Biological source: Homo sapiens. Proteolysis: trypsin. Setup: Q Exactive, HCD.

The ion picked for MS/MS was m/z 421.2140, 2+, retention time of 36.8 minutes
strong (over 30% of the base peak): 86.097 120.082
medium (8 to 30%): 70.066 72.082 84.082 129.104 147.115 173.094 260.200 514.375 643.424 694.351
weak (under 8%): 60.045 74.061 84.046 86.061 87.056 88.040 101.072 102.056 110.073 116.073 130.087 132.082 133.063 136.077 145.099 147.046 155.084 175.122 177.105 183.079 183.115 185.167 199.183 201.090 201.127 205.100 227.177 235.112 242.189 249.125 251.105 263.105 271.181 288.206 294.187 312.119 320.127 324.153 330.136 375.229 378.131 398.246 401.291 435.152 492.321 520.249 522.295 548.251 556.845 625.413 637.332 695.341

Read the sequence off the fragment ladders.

The precursor is at m/z 421.2140, its charge is 2+, and its neutral mass is 840.413 Da.

Start at 19.018 (water plus a proton) and follow the y series from the C-terminus:
y1 147.115: +128.097 = K
y2 260.200: +113.085 = L/I
y3 375.229: +115.029 = D
y4 522.295: +147.066 = F
y5 637.332: +115.037 = D
y6 694.351: +57.019 = G
Intact peptide (MH+) less the final y ion: 147.07 = F

b series, N-terminal end first, starting from the mass of a proton (1.007):
b2 205.100: +204.093 = a gap that fits F + G (order open)
b3 320.127: +115.027 = D

The peptide comes out as FGDFDIK, calculated mass 840.402 Da. The mass differences alone cannot distinguish L from I.

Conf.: very high
Peak assignments:
| m/z | ion |
|---|---|
| 147.115 | y(1) |
| 260.200 | y(2) |
| 375.229 | y(3) |
| 522.295 | y(4) |
| 637.332 | y(5) |
| 694.351 | y(6) |
| 205.100 | b(2) |
| 320.127 | b(3) |
| 129.104 | y(1)-H2O |
| 130.087 | y(1)-NH3 |
| 242.189 | y(2)-H2O |
| 177.105 | a(2) |
| 235.112 | internal DF-CO |
| 263.105 | internal DF |
| 378.131 | internal DFD |
| 84.082 | imm K-NH3 |
| 86.097 | imm L/I |
| 88.040 | imm D |
| 120.082 | imm F |